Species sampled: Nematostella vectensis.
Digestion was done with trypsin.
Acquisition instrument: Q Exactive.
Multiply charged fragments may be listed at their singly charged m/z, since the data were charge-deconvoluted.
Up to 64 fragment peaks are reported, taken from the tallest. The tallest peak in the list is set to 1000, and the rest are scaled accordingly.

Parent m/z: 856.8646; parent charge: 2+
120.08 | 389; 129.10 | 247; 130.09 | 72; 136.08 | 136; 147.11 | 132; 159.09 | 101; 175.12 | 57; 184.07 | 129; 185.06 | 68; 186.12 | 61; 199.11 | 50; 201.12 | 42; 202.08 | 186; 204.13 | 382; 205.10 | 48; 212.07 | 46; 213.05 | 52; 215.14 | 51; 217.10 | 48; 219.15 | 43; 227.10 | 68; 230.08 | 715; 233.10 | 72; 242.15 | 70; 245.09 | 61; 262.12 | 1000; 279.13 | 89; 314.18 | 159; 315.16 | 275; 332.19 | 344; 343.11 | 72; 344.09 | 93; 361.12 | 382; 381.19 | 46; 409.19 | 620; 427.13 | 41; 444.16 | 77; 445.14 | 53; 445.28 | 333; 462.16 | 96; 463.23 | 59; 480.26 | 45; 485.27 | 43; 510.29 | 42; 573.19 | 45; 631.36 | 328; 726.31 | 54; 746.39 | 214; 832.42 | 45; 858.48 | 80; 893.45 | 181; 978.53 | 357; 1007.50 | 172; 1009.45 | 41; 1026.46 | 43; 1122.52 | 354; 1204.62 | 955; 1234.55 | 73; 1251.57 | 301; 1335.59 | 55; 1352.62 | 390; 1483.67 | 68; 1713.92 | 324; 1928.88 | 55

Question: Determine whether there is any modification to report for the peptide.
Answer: No modifications to list.

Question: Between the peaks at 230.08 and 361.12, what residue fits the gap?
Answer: The peaks are 131.04 apart, matching methionine (M) with residue mass 131.04.

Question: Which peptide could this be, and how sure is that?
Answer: {"NDMTEDNFDWLQGK": "confident, 99%"}

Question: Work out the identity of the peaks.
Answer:
ion	m/z
Imm-F	120.08
y(1)-H2O+	129.10
y(1)-NH3+	130.09
y(1)+	147.11
Imm-W	159.09
y(2)-H2O+	186.12
a(2)+	202.08
y(2)+	204.13
int. MT-CO	205.10
b(2)-H2O+	212.07
b(2)-NH3+	213.05
b(2)+	230.08
int. MT	233.10
int. LQ	242.15
int. NF	262.12
y(3)-H2O+	314.18
y(3)-NH3+	315.16
y(3)+	332.19
b(3)-H2O+	343.11
b(3)-NH3+	344.09
b(3)+	361.12
b(4)-H2O+	444.16
b(4)-NH3+	445.14
y(4)+	445.28
b(4)+	462.16
b(5)-H2O+	573.19
y(5)+	631.36
y(6)+	746.39
y(7)+	893.45
y(8)+	1007.50
y(9)+	1122.52
y(10)+	1251.57
y(11)-NH3+	1335.59
y(11)+	1352.62